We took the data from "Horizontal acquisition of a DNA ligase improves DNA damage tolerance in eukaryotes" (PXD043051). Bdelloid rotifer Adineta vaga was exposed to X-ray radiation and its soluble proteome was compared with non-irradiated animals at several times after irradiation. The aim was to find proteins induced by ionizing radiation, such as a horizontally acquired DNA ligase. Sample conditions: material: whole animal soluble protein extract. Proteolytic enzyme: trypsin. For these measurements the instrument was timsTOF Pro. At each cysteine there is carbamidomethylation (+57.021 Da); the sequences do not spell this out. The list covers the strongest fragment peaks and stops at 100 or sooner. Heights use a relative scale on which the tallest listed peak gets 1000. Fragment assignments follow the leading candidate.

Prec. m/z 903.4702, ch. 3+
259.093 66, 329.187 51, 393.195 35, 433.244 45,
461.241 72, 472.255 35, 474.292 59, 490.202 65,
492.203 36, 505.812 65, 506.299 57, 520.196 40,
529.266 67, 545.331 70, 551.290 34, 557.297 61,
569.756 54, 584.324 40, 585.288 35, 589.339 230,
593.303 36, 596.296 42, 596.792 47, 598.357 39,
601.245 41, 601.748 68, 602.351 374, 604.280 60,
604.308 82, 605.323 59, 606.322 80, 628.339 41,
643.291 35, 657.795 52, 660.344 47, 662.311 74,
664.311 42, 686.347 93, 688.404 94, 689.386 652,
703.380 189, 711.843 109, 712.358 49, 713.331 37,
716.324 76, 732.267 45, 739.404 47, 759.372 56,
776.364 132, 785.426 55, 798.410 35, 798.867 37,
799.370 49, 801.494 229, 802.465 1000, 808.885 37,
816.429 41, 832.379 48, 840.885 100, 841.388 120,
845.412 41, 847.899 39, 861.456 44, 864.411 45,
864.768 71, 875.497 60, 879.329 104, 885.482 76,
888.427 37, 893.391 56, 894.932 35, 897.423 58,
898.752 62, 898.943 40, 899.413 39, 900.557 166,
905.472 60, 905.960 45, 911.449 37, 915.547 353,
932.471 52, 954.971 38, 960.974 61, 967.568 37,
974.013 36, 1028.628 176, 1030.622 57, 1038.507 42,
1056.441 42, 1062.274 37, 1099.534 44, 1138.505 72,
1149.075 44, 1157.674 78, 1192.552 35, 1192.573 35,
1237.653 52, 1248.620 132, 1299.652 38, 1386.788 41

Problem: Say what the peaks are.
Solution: 259.09 (internal EE), 433.24 (b4), 472.26 (b5-H2O), 474.29 (y4), 505.81 (y10-H2O 2+), 506.30 (y10-NH3 2+), 545.33 (y5), 602.35 (y6), 604.31 (b6), 686.35 (b7-NH3), 689.39 (y7), 703.38 (b7), 785.43 (b8-NH3), 802.47 (y8), 885.48 (b9-H2O), 894.93 (y16-NH3 2+), 915.55 (y9), 1028.63 (y10), 1157.67 (y11), 1192.57 (b11)

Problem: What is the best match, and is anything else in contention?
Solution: TIFAGNVVTCEMVEELILSGADIVK, probability 99%

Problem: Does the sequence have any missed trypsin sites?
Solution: No.

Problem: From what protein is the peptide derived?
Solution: GMP reductase (EDS130_LOCUS29561, A0A815C6M6, Adineta ricciae), residues 153 to 177; the same sequence is also encoded elsewhere (other genes: 6).

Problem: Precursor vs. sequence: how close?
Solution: That is an error of +2.8 ppm, since the calculated m/z is 903.4677.